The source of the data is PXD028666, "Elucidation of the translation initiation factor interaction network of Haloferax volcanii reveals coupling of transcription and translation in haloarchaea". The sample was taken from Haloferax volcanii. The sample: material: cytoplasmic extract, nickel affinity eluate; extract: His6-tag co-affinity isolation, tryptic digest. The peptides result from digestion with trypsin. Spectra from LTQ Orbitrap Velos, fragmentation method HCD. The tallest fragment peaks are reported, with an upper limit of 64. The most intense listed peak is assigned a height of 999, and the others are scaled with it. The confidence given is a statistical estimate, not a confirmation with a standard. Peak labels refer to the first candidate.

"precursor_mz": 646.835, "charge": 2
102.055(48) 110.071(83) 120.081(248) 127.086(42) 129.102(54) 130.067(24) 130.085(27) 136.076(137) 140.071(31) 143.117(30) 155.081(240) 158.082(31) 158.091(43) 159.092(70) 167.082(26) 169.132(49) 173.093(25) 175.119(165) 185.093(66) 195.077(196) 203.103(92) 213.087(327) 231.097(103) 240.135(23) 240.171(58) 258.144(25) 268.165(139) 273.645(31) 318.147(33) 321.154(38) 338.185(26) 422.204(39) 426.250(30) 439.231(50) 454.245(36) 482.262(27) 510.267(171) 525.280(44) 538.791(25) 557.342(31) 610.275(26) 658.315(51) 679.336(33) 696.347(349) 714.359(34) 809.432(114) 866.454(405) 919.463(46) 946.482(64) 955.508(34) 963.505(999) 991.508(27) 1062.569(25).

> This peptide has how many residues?
Residue count: 11.

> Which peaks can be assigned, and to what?
102.055 = a(1), 127.086 = internal PG-28, 136.076 = Imm-Y, 155.081 = internal PG, 158.091 = y(1)-17, 159.092 = Imm-W, 173.093 = internal AT, 175.119 = y(1), 203.103 = a(2), 213.087 = b(2)-18, 231.097 = b(2), 268.165 = internal PGL, 321.154 = y(2)-17, 338.185 = y(2), 422.204 = y(3)-17, 439.231 = y(3), 454.245 = internal PGLW, 510.267 = y(4), 525.280 = internal PGLWA, 696.347 = y(5), 809.432 = y(6), 866.454 = y(7), 946.482 = y(8)-17, 963.505 = y(8), 1062.569 = y(9)

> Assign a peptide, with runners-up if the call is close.
ETVPGLWATYR
Probability correct: 0.99
Runners-up: none in contention

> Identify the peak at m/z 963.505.
m/z 963.505 is identified as y(8), representing the last 8 residues (PGLWATYR), charge 1+.

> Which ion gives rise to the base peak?
m/z 963.505: y(8), the last 8 residues (PGLWATYR), charge 1+.

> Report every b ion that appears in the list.
b2.